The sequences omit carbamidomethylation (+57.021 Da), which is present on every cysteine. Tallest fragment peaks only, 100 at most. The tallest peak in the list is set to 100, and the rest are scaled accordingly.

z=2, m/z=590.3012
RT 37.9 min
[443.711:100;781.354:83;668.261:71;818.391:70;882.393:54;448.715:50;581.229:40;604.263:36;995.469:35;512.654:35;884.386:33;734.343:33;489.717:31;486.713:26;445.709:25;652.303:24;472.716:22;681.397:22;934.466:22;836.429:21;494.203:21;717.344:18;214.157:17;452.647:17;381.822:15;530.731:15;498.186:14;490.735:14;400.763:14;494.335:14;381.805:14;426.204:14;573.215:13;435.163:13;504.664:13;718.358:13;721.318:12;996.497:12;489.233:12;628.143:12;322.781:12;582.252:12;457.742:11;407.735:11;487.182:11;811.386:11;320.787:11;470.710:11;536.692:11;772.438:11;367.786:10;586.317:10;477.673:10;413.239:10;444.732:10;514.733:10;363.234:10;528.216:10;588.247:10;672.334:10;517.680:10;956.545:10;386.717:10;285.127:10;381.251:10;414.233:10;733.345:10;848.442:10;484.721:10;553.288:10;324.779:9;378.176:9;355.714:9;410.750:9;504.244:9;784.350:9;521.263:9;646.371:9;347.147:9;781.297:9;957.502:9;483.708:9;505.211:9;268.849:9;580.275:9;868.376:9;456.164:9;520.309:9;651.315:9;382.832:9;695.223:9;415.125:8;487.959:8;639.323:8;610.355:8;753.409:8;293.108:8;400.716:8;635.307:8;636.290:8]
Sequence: ALITLSSGDM(ox)R, 0.99
Modified residues: oxidation on M10 | Explained intensity: 27% | Cleavages seen: 6 of 10 | Taxon: Bos taurus | Measured neutral mass: 1178.588 Da | Residues whose order the peaks leave open: A1-L2, G8-R11
Assigned peaks:
781.354 y7
668.261 y6
818.391 y8-CH4SO
882.393 y8
581.229 y5
604.263 y6-CH4SO
995.469 y9
494.203 y4
717.344 y7-CH4SO
494.335 b5-H2O
489.233 y9-H2O^2
381.251 b4-H2O

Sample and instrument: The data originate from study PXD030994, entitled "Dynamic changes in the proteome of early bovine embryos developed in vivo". The sample was obtained from Bos taurus. The protein sample was treated with trypsin for digestion. The mass spectrometer used for acquisition was timsTOF Pro.